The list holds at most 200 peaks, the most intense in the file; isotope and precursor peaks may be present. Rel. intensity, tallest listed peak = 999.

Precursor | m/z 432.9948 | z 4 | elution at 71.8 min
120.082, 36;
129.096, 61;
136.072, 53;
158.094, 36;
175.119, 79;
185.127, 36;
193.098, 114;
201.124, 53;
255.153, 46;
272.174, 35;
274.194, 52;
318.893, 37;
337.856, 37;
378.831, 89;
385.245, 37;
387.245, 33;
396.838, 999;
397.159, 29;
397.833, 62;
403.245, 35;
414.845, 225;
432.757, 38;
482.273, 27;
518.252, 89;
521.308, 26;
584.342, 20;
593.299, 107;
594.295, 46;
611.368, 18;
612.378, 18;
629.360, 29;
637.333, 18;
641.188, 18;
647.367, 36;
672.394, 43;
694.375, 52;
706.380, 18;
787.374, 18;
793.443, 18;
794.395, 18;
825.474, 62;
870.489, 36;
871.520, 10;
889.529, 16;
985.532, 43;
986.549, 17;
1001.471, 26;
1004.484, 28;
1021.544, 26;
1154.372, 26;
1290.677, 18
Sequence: LVEPLRDLFKDEVR - fairly confident
Modifications: none; Explained intensity: 10%; Bonds covered: 4 of 13; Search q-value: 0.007; Organism: Corynebacterium glutamicum; Precursor neutral mass: 1727.950 Da; Residues the ladder does not order: L1-E3, P4-R6, D7-K10, D11-V13
Explained peaks: immonium F (120.082), y1-NH3 (158.094), y1 (175.119), y4 (518.252), y11 2+ (694.375), y8 (1021.544)

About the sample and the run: The sample comes from Corynebacterium glutamicum ATCC 13032. Conditions of this sample: strain: ATCC 13032; genotype: wild type; material: cells; medium: glucose minimal medium; time: late exponential phase; treatment: regular iron; dose: 36 µM iron. The enzyme used for digestion was trypsin. Measured on TripleTOF 6600.